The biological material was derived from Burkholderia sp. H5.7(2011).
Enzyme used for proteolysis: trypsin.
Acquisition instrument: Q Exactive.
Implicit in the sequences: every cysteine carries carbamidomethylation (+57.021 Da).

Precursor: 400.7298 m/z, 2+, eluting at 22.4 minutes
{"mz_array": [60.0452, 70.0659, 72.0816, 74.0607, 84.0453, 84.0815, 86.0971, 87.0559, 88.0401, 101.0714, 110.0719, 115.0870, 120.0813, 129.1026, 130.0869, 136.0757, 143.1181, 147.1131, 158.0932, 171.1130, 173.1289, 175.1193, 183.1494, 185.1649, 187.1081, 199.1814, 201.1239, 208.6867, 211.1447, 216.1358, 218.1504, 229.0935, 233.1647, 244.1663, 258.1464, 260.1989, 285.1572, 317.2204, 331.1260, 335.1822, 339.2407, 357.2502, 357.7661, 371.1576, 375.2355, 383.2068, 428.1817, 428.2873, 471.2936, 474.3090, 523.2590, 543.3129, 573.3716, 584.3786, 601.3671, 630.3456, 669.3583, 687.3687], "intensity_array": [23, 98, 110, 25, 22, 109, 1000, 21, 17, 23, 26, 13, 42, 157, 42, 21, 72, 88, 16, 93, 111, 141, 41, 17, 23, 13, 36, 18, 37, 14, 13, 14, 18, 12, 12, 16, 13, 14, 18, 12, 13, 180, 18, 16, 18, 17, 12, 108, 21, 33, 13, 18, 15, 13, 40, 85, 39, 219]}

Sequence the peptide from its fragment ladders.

Given a precursor m/z of 400.7298 and a charge of 2+, the neutral mass equals 799.445 Da.

y-ion ladder, read starting at the C-terminus, from H2O plus a proton (19.018):
y1 147.1131: +128.0953 = K
y2 260.1989: +113.0858 = L/I
y3 357.2502: +97.0513 = P
y4 428.2873: +71.0371 = A
y5 543.3129: +115.0256 = D
y6 630.3456: +87.0327 = S
y7 687.3687: +57.0231 = G
Last y ion to whole peptide (MH+): 113.08 = L/I

b series, read from the N-terminus, beginning at a proton (1.007):
b2 171.1130: +170.1057 = possibly A + V, or G + L/I (order not shown)
b3 258.1464: +87.0334 = S

The spectrum matches LGSDAPIK, whose calculated mass is 799.444 Da. The steps do not tell L from I, so the letters chosen there are not shown by the ladders.

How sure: confident
Fragment assignments:
| m/z | ion |
|---|---|
| 147.1131 | y1 +K |
| 260.1989 | y2 +I |
| 357.2502 | y3 +P |
| 428.2873 | y4 +A |
| 543.3129 | y5 +D |
| 630.3456 | y6 +S |
| 687.3687 | y7 +G |
| 171.1130 | b2 +LG |
| 258.1464 | b3 +S |
| 129.1026 | y1-H2O |
| 130.0869 | y1-NH3 |
| 339.2407 | y3-H2O |
| 669.3583 | y7-H2O |
| 335.1822 | y7-H2O++ |
| 143.1181 | a2 |
| 183.1494 | int. PI-CO |
| 211.1447 | int. PI |
| 331.1260 | int. GSDA |
| 371.1576 | int. SDAP |
| 60.0452 | immonium S |
| 70.0659 | immonium P |
| 84.0815 | immonium K-NH3 |
| 86.0971 | immonium L/I |
| 88.0401 | immonium D |